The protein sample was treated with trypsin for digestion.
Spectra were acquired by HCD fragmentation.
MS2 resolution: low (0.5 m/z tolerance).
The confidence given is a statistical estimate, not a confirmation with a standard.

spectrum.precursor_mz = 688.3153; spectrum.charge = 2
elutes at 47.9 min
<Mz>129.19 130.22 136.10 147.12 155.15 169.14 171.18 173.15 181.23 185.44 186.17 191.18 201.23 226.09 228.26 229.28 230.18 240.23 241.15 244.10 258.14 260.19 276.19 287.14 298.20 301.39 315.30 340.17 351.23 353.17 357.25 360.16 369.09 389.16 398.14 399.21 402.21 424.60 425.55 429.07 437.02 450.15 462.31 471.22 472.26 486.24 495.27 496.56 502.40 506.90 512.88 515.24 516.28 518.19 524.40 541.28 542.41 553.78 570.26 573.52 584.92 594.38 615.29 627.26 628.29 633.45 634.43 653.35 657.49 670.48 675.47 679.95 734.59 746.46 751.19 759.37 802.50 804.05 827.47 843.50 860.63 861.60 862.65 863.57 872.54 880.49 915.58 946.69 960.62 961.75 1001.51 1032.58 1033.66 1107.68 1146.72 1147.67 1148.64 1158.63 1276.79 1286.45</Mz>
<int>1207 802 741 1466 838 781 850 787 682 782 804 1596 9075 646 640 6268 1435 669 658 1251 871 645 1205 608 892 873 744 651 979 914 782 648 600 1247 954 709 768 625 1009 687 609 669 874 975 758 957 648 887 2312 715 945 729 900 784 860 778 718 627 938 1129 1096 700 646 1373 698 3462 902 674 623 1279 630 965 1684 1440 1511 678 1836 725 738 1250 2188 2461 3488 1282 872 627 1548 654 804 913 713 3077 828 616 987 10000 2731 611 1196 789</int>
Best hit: VEDGDNLDEIEK
Confidence in the match: secure, 99%
Modified residues: none; Calculated mass: 1374.6151 Da; Precursor mass error: +0.7 ppm; Matched intensity: 39%; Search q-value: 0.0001; Protein match: Transketolase (DR_2256, Q9RS71); Residues whose order the peaks leave open: G4-D5
Ion assignments: 1147.67 y10+, 201.23 a2+, 229.28 b2+, 633.45 y5+, 1032.58 y9+, 1148.64 y10+ 13C, 860.63 y7+, 147.12 y1+, 746.46 y6+, 843.50 y7-NH3+, 389.16 y3+, 129.19 y1-H2O+, 276.19 y2+, 1276.79 y11+, 634.43 y5+ 13C, 516.28 b5+, 1033.66 y9+ 13C, 518.19 y4+